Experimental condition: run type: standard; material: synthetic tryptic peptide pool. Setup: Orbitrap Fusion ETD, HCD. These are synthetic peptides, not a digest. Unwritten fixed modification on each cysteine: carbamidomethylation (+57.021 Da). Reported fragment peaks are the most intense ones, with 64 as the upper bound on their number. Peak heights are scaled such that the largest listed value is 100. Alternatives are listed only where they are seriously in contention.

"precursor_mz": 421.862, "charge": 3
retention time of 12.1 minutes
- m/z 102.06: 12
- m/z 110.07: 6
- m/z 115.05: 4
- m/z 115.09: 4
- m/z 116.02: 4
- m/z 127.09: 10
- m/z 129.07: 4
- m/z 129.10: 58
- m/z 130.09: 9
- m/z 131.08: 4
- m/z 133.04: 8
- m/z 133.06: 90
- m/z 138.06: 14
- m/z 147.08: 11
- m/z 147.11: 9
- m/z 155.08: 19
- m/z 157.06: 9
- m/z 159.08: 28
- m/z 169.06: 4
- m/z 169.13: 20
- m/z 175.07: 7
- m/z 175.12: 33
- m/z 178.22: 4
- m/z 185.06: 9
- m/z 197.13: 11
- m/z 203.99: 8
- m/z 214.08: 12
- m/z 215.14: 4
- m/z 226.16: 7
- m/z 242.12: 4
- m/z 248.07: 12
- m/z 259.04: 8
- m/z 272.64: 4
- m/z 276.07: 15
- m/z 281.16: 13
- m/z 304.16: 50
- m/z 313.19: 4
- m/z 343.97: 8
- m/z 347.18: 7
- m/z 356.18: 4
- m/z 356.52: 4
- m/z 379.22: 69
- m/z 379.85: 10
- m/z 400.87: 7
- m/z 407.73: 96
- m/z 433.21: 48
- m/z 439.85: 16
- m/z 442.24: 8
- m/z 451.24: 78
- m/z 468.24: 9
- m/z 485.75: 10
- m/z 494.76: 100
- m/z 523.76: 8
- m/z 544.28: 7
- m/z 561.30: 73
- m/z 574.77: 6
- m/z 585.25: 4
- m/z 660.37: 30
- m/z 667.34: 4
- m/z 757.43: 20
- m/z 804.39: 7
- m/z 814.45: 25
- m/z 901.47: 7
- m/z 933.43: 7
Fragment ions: 175.12 [y1 +R] | 304.16 [y2 +E] | 433.21 [y3 +E] | 561.30 [y4 +K] | 281.16 [y4^2] | 660.37 [y5 +V] | 757.43 [y6 +P] | 379.22 [y6^2] | 814.45 [y7 +G] | 407.73 [y7^2] | 901.47 [y8 +S] | 451.24 [y8^2] | 494.76 [y9^2 +S] | 574.77 [y10^2 +C] | 276.07 [b2 +DC] | 544.28 [y4-NH3] | 272.64 [y4-NH3^2] | 442.24 [y8-H2O^2] | 485.75 [y9-H2O^2] | 248.07 [a2] | 127.09 [internal-GP-CO] | 147.08 [internal-SS-CO] | 155.08 [internal-GP] | 157.06 [internal-SS-H2O] | 169.13 [internal-PV-CO] | 175.07 [internal-SS] | 197.13 [internal-PV] | 242.12 [internal-SGP] | 102.06 [imm. E] | 133.04 [imm. C(cam)]
Putative IDs:
1. DCSSGPVKEER, probability 0.99
Theoretical neutral mass: 1262.5561 Da; Bonds covered: 10 of 10; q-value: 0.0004; Specificity: one end was not made by the enzyme; Order not shown by the fragments: none